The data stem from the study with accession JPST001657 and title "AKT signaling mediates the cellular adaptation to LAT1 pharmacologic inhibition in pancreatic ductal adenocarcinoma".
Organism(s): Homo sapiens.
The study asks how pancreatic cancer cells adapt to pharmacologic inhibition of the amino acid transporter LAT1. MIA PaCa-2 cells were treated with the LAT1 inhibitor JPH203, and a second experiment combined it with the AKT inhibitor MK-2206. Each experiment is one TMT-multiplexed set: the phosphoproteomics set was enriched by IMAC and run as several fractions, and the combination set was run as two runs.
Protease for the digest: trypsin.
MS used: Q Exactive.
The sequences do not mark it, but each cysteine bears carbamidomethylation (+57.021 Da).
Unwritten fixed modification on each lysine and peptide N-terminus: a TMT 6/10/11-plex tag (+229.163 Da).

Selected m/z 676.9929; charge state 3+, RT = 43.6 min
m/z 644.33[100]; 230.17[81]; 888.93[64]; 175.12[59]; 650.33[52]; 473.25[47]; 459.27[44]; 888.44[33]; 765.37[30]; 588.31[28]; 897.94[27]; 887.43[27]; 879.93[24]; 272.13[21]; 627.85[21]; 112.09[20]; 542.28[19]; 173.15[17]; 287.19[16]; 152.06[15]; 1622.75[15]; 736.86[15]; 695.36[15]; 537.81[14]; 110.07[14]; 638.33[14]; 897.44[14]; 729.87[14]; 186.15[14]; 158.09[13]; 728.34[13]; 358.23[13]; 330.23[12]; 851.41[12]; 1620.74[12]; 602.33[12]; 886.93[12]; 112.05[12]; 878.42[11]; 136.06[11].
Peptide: GADS[Phospho]GEEKEEGINR, probability 99%
Molecular formula: C74[13C]8H136N21[15N]2O34P
Calculated monoisotopic mass: 2027.9567 Da
Mass error: +0.1 ppm
Annotation:
  112.09 imm(R-NH3)
  158.09 y1-NH3
  175.12 y1
  230.17 whole tag
  272.13 y2-NH3
  287.19 b1
  330.23 a2
  358.23 b2
  459.27 y4
  473.25 b3
  537.81 y7^2
  542.28 b4-H3PO4
  588.31 y5
  602.33 y8^2
  644.33 precursor-H3PO4^3
  695.36 y10^2
  728.34 b6-H3PO4
  729.87 y11-H3PO4^2
  736.86 b10-H3PO4^2
  765.37 b11-H3PO4^2